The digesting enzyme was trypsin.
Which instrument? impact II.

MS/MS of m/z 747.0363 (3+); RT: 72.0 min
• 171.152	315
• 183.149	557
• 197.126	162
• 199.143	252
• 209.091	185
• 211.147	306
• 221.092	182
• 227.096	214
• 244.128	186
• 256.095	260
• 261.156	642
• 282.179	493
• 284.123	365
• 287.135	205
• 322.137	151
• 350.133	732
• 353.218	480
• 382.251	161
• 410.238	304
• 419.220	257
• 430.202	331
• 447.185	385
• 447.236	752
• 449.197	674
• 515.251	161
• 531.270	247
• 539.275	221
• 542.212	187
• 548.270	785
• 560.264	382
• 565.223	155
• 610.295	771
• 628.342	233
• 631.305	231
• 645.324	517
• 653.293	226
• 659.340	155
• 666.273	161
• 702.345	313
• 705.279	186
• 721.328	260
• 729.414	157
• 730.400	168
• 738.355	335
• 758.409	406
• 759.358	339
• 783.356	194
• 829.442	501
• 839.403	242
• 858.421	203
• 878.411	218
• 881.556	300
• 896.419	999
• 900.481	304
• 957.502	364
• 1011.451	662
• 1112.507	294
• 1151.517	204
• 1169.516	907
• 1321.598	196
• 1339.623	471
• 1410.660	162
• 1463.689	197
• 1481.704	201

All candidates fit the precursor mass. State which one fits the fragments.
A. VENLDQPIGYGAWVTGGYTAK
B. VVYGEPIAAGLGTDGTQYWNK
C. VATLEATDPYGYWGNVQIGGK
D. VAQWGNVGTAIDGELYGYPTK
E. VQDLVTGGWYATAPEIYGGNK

Option B: VVYGEPIAAGLGTDGTQYWNK. Matched fragment ions of the b and y series: 1 for A, 19 for B, 1 for C, 0 for D and 1 for E.

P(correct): 0.99
Interpreted peaks: b2 199.14 | int YG 221.09 | y2-NH3 244.13 | y2 261.16 | int PIA 282.18 | int GEP 284.12 | int GTQ 287.14 | int YGE 350.13 | int PIAA 353.22 | int PIAAG 410.24 | y3-NH3 430.20 | int YGEP 447.19 | y3 447.24 | b5 548.27 | y4 610.30 | b6 645.32 | y5-NH3 721.33 | y5 738.36 | b7 758.41 | b8 829.44 | y6 839.40 | y7-H2O 878.41 | y7 896.42 | b9 900.48 | b10 957.50 | y8 1011.45 | y9 1112.51 | y10-H2O 1151.52 | y10 1169.52 | y12-H2O 1321.60 | y12 1339.62 | y13 1410.66 | y14-H2O 1463.69 | y14 1481.70